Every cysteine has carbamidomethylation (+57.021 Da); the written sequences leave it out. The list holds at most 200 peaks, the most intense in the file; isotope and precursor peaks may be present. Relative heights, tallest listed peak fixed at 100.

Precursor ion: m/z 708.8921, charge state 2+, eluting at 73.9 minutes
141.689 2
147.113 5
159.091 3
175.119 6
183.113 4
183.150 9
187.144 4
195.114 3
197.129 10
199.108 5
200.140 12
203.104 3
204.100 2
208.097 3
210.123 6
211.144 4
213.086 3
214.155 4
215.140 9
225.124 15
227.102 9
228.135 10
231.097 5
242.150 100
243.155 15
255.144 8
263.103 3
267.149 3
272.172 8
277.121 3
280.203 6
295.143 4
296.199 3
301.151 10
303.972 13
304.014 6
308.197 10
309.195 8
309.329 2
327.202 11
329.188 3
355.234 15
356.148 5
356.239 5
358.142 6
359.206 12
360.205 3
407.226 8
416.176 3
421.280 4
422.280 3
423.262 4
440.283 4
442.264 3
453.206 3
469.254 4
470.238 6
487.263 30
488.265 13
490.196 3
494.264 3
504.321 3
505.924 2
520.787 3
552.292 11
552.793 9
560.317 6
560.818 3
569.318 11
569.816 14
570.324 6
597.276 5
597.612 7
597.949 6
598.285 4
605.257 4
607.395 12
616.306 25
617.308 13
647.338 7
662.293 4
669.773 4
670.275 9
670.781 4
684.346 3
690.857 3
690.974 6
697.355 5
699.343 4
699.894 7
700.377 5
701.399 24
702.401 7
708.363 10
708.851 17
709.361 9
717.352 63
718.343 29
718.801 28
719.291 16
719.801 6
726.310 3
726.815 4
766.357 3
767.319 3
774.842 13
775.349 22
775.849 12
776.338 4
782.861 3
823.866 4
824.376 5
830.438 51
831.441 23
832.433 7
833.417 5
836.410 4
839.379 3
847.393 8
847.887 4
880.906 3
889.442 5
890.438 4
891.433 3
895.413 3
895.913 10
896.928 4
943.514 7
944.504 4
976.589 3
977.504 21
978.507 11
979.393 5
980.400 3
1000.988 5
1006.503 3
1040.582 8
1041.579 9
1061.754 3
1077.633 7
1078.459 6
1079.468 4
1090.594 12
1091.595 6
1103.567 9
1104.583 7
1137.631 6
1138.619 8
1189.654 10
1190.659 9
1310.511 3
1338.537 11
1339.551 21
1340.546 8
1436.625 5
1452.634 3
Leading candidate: QVVIFEPSGATLR [90%]
Modified residues: none
Molecular formula: C64H105N17O19
Monoisotopic mass: 1415.7773 Da
Share of listed intensity explained: 18%
Protein's organism: Bos taurus
Precursor neutral mass: 1415.770 Da
Marked peaks:
m/z 175.12: y1+
m/z 200.14: a2+
m/z 210.12: b2-H2O+
m/z 228.14: b2+
m/z 309.20: b3-H2O+
m/z 327.20: b3+
m/z 423.26: b4-NH3+
m/z 440.28: b4+
m/z 699.89: precursor-H2O++
m/z 700.38: precursor-NH3++
m/z 701.40: y7+
m/z 702.40: y7+ isotope
m/z 830.44: y8+
m/z 831.44: y8+ isotope
m/z 977.50: y9+
m/z 978.51: y9+ isotope
m/z 1090.59: y10+
m/z 1091.60: y10+ isotope
m/z 1189.65: y11+
m/z 1190.66: y11+ isotope

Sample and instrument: Biological source: Bos taurus. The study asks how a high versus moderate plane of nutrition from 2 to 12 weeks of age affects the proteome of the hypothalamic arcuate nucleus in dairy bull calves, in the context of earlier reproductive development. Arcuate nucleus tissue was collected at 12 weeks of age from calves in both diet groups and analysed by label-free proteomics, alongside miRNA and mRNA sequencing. Digested with trypsin. The spectra come from Q Exactive HF, and fragmentation was by HCD.